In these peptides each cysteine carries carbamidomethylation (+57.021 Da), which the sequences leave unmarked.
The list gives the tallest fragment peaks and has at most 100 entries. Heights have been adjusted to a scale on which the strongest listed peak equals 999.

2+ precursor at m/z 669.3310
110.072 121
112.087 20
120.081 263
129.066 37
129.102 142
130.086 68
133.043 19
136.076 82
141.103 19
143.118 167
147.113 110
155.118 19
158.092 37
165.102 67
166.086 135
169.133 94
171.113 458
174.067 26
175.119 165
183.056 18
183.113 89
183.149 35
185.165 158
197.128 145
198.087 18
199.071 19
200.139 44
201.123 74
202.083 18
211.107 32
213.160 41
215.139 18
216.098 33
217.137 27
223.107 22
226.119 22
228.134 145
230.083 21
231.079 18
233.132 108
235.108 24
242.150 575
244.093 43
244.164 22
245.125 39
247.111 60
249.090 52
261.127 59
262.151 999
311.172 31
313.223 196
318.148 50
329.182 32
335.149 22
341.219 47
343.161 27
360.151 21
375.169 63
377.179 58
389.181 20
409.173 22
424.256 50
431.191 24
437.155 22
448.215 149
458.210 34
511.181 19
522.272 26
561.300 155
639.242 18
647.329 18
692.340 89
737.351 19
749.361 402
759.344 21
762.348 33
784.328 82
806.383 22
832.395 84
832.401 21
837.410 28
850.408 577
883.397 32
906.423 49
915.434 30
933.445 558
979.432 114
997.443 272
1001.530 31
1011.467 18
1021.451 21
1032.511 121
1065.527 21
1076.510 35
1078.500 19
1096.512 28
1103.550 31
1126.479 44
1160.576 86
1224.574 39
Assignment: IGAVM(ox)TGMIADSR
Confidence: firm
PTMs: oxidation on M5
Elemental formula: C54H96N16O19S2
Bonds covered: 12 of 12
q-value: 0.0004
Measured neutral mass: 1336.647 Da
Explained peaks: 112.087 = immonium R-17, 129.066 = internal GA, 143.118 = a2, 158.092 = y1-17, 171.113 = b2, 175.119 = y1, 228.134 = internal GAV, 231.079 = internal M(ox)T-18, 242.150 = b3, 245.125 = y2-17, 247.111 = internal VM(ox), 249.090 = internal M(ox)T, 262.151 = y2, 313.223 = a4, 318.148 = internal AVM(ox), 341.219 = b4, 360.151 = y3-17, 375.169 = internal GAVM(ox), 377.179 = y3, 424.256 = b5-64, 431.191 = y4-17, 437.155 = internal M(ox)TGM, 448.215 = y4, 561.300 = y5, 692.340 = y6, 749.361 = y7, 832.401 = y8-18, 850.408 = y8, 933.445 = y9-64, 979.432 = y9-18, 997.443 = y9, 1032.511 = y10-64, 1076.510 = b11, 1078.500 = y10-18, 1096.512 = y10, 1103.550 = y11-64, 1160.576 = y12-64, 1224.574 = y12

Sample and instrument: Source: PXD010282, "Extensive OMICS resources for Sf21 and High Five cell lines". The study covers Spodoptera frugiperda and Trichoplusia ni. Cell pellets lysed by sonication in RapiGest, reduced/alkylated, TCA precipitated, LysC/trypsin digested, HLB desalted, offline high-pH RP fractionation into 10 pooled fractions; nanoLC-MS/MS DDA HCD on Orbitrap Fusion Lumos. Sample details: strain: Sf21; material: cells; extract: tryptic peptides, high pH reversed-phase prefractionated; method: MaxQuant Andromeda peak list, HCD FTMS. Digestion: trypsin. Fragments with a clear isotope pattern were recalculated as singly charged ions.